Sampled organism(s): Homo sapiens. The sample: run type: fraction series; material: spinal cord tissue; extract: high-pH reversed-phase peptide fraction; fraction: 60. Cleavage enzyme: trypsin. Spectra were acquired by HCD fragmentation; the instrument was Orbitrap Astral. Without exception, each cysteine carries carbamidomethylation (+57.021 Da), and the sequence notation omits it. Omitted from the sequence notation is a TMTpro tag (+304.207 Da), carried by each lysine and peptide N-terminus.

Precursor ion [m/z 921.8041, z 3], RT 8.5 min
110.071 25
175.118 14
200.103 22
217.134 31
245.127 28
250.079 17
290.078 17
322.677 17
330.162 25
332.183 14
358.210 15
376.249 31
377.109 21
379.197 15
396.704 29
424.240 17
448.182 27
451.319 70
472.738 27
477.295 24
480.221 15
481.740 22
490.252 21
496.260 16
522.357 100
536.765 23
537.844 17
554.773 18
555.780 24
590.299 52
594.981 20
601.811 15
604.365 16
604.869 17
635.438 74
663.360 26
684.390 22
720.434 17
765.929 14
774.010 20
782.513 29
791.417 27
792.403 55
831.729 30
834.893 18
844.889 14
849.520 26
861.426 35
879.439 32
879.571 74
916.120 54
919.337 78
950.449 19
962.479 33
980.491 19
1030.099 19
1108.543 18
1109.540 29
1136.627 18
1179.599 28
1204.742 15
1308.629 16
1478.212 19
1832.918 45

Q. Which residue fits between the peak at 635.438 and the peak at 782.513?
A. Delta = 147.075; match: phenylalanine (F) (residue mass 147.068).

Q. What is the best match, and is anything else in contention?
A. {"ATGEESTQAEISCESPFLAK": 0.99}

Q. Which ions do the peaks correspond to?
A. 200.103 -> internal QA; 217.134 -> internal PF-CO; 245.127 -> internal PF; 290.078 -> internal CE; 358.210 -> internal PFL; 376.249 -> b1; 377.109 -> internal SCE; 451.319 -> y1; 477.295 -> b2; 522.357 -> y2; 635.438 -> y3; 663.360 -> b4; 782.513 -> y4; 792.403 -> b5; 861.426 -> b6-H2O; 879.439 -> b6; 879.571 -> y5; 916.120 -> prec-NH3^3; 962.479 -> b7-H2O; 980.491 -> b7; 1108.543 -> b8; 1179.599 -> b9; 1308.629 -> b10

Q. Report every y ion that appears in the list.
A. y1, y2, y3, y4 and y5.

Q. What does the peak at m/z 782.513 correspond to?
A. The identity of the m/z 782.513 peak is y4: the last 4 residues (FLAK), charge 1+.